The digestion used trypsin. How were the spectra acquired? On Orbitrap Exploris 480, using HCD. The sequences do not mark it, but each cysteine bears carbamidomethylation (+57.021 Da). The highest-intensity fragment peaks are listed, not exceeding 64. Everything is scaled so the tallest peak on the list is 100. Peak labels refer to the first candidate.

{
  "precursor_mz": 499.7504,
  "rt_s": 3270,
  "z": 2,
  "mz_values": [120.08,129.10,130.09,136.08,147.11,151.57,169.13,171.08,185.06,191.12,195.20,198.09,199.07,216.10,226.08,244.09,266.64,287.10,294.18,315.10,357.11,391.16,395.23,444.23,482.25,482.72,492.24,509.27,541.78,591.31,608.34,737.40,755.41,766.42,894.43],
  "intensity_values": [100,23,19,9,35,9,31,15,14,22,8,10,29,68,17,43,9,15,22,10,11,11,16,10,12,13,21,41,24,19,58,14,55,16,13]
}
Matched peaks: 120.08 -> imm. F | 129.10 -> y1-H2O | 130.09 -> y1-NH3 | 147.11 -> y1 | 216.10 -> a2 | 226.08 -> b2-H2O | 244.09 -> b2 | 294.18 -> y2 | 391.16 -> b3 | 395.23 -> y3 | 492.24 -> y4-NH3 | 509.27 -> y4 | 591.31 -> y5-NH3 | 608.34 -> y5 | 737.40 -> y6-H2O | 755.41 -> y6
What it could be:
1. NEFVNTFK	99%
Chemical formula: C46H67N11O14
Bond coverage: 6 of 7
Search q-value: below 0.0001
Residues whose order the peaks leave open: N1-E2